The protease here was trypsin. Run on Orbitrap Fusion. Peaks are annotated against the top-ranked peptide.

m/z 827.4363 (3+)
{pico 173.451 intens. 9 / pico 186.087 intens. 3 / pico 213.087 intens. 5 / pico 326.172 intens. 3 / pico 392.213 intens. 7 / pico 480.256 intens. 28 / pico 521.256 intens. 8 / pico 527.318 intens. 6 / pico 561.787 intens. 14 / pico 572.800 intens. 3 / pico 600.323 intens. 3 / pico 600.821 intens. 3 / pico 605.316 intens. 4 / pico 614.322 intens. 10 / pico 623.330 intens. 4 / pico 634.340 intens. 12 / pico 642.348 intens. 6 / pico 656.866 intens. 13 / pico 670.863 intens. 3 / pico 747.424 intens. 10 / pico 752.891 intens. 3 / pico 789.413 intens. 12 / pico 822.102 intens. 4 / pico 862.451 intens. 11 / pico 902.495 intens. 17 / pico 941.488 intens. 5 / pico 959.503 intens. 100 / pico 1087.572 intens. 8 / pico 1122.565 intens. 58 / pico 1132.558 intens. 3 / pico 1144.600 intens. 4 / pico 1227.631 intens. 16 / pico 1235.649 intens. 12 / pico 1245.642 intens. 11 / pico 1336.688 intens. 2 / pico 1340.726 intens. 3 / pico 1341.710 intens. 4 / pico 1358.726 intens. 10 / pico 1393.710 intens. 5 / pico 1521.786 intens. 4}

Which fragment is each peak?
186.087  int(GQ)
213.087  int(PD)
326.172  int(PDI)
392.213  y4
480.256  b9^2
521.256  y5
527.318  b5
561.787  y10^2
572.800  b11^2
614.322  b12-18^2
623.330  b12^2
634.340  y6
642.348  b6
670.863  b13-18^2
747.424  y7
752.891  b14-17^2
789.413  b7
862.451  y8
902.495  b8
941.488  y9-18
1087.572  b10
1122.565  y10
1144.600  b11
1227.631  b12-18
1235.649  y11
1245.642  b12
1336.688  y12
1340.726  b13-18
1341.710  b13-17
1358.726  b13
1393.710  y13
1521.786  b14

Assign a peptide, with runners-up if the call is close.
#1 KLDGIDFLGQGTIYPDIIESGTK | 99%

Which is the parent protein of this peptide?
GMP synthase (glutamine-hydrolyzing) (guaA, C0D658, [Clostridium] asparagiforme), residues 240 to 262.

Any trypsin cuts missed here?
missed=1; after K1.

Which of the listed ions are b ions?
b5, b6, b7, b8, b9, b10, b11, b12, b13 and b14.